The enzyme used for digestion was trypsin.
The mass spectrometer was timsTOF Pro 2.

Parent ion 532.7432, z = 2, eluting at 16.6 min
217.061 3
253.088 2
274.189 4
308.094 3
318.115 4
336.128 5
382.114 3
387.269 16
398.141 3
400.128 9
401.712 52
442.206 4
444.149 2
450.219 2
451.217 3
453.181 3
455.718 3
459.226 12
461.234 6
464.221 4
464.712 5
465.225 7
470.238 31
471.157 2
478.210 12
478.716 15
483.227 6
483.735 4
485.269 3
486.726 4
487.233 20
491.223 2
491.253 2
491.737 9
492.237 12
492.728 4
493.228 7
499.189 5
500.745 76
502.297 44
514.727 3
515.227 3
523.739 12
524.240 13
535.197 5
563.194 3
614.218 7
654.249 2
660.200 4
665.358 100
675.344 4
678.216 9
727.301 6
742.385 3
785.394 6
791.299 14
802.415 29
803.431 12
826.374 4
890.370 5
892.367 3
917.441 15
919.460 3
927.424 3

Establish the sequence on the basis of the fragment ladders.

The 2+ precursor ion, m/z 532.7432, has neutral mass 1063.472 Da.

y ions read from the C-terminal end; the starting point is water plus a proton (19.018):
y2 274.189: +255.171 = a gap (could be R + V, in either order)
y3 387.269: +113.080 = L/I
y4 502.297: +115.028 = D
y5 665.358: +163.061 = Y
y6 802.415: +137.057 = H
y7 917.441: +115.026 = D
Step from the final y ion to the whole peptide (MH+): 147.04 = M(+15.99)

In the b series, reading runs from the N-terminus and begins at a proton (1.007):
b? 400.128: +399.121 = a gap of unknown composition
b? 563.194: +163.066 = Y
b? 678.216: +115.022 = D
b? 791.299: +113.083 = L/I
b? 890.370: +99.071 = V
Subtract the last b ion from the whole peptide (MH+, less water): 156.10 = R

Peptide: M[Oxidation]DHYDIVR | calculated mass: 1063.476 Da. The steps do not tell L from I, so the letters chosen there are not shown by the ladders.

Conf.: 99%
Ion assignments:
m/z 665.358: y5
m/z 500.745: precursor-CH4SO++
m/z 401.712: y6++
m/z 502.297: y4
m/z 802.415: y6
m/z 387.269: y3
m/z 917.441: y7
m/z 791.299: b6
m/z 524.240: precursor-H2O++ isotope
m/z 459.226: y7++
m/z 523.739: precursor-H2O++
m/z 400.128: b3
m/z 678.216: b5
m/z 614.218: b5-CH4SO
m/z 727.301: b6-CH4SO
m/z 785.394: y6-NH3
m/z 499.189: b4-CH4SO
m/z 535.197: a4
m/z 890.370: b7
m/z 336.128: b3-CH4SO
m/z 274.189: y2
m/z 660.200: b5-H2O
m/z 826.374: b7-CH4SO
m/z 382.114: b3-H2O
m/z 563.194: b4
m/z 485.269: y4-NH3
m/z 450.219: y7-H2O++